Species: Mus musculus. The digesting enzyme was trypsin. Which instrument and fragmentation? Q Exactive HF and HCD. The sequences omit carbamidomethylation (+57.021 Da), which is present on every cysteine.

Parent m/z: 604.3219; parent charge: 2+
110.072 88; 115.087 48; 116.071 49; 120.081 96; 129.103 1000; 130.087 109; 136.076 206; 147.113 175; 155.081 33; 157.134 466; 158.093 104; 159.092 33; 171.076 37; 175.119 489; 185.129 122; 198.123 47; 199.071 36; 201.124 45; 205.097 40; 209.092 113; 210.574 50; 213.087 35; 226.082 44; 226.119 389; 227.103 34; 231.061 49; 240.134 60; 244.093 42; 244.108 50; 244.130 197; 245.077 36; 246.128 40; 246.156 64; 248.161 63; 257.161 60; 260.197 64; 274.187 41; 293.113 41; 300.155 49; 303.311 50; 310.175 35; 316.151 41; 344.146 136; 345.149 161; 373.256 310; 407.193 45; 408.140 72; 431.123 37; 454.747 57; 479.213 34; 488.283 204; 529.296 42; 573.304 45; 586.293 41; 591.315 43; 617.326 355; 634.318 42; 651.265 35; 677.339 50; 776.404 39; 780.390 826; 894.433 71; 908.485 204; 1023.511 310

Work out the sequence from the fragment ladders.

The precursor has m/z 604.3219 and charge 2+, which gives a neutral mass of 1206.629 Da.

The y ions, taken from the C-terminus, build up from water plus a proton (19.018):
y1 175.119: +156.101 = R
y2 274.187: +99.068 = V
y3 373.256: +99.069 = V
y4 488.283: +115.027 = D
y5 617.326: +129.043 = E
y6 780.390: +163.064 = Y
y7 908.485: +128.095 = K
y8 1023.511: +115.026 = D
Step from the final y ion to the whole peptide (MH+): 184.13 = a gap that may be A + L/I (this step gives no order)

b ladder as read from the N-terminus, with a proton (1.007) as the base:
b2 185.129: +184.122 = a gap that may be A + L/I (this step gives no order)
b3 300.155: +115.026 = D
b5 591.315: +291.160 = a gap that may be K + Y (this step gives no order)

Sequence with mass gaps: {184.122}DKYEDVVR.

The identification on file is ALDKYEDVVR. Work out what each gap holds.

AL accounts for the 184.122 gap (calc. 184.121).
Whole peptide: calculated 1206.624 Da, measured 1206.629.

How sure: 99%
Fragment matches: y1 (175.119), y2 (274.187), y3 (373.256), y4 (488.283), y5 (617.326), y6 (780.390), y7 (908.485), y7(2+) (454.747), y8 (1023.511), b2 (185.129), b3 (300.155), b5 (591.315), y1-NH3 (158.093), y2-NH3 (257.161), b5-H2O (573.304), a2 (157.134), DK internal (244.130), ED internal (245.077), YE internal (293.113), EDV internal (344.146), DKY internal (407.193), YED internal (408.140), imm(Y) (136.076)